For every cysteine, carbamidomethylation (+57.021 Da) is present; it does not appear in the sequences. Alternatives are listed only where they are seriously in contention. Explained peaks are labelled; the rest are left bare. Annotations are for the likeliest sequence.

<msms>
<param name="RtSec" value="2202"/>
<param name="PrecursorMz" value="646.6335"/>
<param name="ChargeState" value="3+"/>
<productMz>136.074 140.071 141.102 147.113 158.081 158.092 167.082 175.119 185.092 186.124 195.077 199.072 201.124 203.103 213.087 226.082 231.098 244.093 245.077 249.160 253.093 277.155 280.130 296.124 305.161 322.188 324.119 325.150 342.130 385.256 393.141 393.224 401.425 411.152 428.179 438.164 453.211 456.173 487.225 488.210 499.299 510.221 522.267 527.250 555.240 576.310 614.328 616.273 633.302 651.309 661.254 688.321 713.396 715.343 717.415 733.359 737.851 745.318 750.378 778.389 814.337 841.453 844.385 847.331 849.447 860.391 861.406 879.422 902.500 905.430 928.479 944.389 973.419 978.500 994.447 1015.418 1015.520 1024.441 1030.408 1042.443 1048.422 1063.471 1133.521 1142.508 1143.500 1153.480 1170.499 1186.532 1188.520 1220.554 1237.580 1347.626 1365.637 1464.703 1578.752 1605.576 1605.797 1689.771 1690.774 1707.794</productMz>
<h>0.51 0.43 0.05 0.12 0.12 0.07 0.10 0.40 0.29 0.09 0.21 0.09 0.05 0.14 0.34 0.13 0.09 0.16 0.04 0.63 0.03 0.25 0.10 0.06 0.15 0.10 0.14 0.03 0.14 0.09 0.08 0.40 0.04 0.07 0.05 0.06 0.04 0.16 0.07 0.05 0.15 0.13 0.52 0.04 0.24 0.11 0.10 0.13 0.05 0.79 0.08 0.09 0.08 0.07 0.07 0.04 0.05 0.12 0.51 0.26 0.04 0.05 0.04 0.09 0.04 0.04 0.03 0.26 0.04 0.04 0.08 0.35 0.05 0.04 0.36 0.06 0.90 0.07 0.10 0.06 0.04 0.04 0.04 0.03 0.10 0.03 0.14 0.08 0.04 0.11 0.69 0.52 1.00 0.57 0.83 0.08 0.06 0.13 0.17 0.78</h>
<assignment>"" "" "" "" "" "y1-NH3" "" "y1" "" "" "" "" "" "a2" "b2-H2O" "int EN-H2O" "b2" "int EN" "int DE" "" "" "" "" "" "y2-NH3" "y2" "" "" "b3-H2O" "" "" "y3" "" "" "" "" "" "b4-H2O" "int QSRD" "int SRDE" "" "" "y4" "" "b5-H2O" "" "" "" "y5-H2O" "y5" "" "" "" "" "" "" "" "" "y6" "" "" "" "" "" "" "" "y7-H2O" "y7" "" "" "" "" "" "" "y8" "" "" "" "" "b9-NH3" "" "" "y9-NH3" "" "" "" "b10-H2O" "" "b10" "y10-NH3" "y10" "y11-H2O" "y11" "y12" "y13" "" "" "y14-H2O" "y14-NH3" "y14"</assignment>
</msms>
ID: ETENVQSRDEVEEAFR
Certainty: 0.99
Elemental formula: C79H124N24O33 | Calculated mass: 1936.8763 Da | Error: +1.2 ppm | Cleavages seen: 13 of 15 | Protein match: Spectrin alpha chain (A0A5K4F8H0) | Residues: 2340-2355 | Organism: Schistosoma mansoni | Order not shown by the fragments: E1-T2, S7-R8
Further peaks fit a co-eluting peptide: HDSLYESESIMAGTDRK (3+), giving y1 = 147.11, b2 = 253.09, b4 = 453.21, y5 = 576.31, b5 = 616.27, b6 = 745.32, y7 = 778.39, y9 = 978.50, b9 = 1048.42

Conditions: The sample was obtained from Schistosoma mansoni. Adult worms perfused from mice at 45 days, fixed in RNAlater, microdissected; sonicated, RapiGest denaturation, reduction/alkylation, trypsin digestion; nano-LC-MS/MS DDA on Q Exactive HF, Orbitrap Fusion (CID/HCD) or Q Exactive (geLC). Sample details: material: esophageal fragment; time: adult, 45 days after mouse infection. Digestion was done with trypsin.